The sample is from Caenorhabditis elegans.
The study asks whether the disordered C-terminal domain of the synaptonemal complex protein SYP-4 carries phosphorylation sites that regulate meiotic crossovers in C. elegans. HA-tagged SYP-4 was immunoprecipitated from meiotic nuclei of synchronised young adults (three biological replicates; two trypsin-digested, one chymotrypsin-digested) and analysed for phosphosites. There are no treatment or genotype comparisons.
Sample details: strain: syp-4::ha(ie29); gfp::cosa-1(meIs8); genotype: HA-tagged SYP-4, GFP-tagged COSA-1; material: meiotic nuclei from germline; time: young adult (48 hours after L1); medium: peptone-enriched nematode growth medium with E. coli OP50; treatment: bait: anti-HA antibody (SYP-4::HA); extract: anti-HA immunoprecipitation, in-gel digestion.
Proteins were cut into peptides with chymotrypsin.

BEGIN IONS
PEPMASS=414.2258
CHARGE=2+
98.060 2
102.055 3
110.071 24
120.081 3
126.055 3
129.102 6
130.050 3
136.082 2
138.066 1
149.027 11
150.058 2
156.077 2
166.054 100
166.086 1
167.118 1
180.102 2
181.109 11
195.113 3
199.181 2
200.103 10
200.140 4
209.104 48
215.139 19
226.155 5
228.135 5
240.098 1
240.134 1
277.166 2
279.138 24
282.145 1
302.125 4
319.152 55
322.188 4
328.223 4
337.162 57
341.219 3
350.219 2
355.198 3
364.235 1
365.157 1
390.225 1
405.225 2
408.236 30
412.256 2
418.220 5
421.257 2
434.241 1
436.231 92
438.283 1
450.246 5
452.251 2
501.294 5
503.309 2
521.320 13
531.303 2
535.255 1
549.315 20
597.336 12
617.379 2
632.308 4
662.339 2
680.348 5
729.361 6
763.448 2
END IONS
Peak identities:
166.05 → y(1)
279.14 → y(2)
209.10 → b(2)
337.16 → b(3)
436.23 → b(4)
549.32 → b(5)
102.06 → y(1)-CH4SO
215.14 → y(2)-CH4SO
328.22 → y(3)-CH4SO
319.15 → b(3)-H2O
418.22 → b(4)-H2O
531.30 → b(5)-H2O
181.11 → a(2)
408.24 → a(4)
521.32 → a(5)
405.23 → precursor-H2O++
200.10 → int(AQ)
200.14 → int(QV-CO)
228.14 → int(QV)
341.22 → int(QVI)
412.26 → int(AQVI)
110.07 → immonium H
What it could be:
1) HAQVIIM[+15.9949] - 0.99
Modified residues: oxidation on M7 | Theoretical neutral mass: 826.4371 Da | Mass error: -0.1 ppm | Explained intensity: 82% | Bonds covered: 5 of 6 | Species: Caenorhabditis elegans | Neutral mass: 826.437 Da | Specificity: one end was not made by the enzyme